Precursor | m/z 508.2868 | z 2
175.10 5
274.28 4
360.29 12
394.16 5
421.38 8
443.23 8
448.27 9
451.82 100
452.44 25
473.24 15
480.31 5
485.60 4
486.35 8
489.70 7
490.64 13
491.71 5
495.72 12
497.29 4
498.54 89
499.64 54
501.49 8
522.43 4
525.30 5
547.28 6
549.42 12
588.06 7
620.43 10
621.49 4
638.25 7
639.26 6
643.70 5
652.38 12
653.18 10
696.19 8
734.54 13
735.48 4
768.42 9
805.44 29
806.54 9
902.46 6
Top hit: LPANAQFVR
Probability correct: 99%
Could also be: none found
PTMs: none; Elemental formula: C46H74N14O12; Calculated monoisotopic mass: 1014.5611 Da; Bond coverage: 8 of 8; Neutral mass: 1014.559 Da; Stretches of unproven order: none
Fragment annotation:
ion	m/z
y1	175.10
y2	274.28
y3	421.38
y8++	451.82
y4	549.42
y5	620.43
y5 M+1	621.49
y6	734.54
y6 M+1	735.48
y7	805.44
y7 M+1	806.54
y8	902.46

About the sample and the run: Species in the dataset: Bathymodiolus thermophilus and Bathymodiolus azoricus. Sample conditions: material: gill tissue. Protease: trypsin. MS2 resolution: low (0.5 m/z tolerance).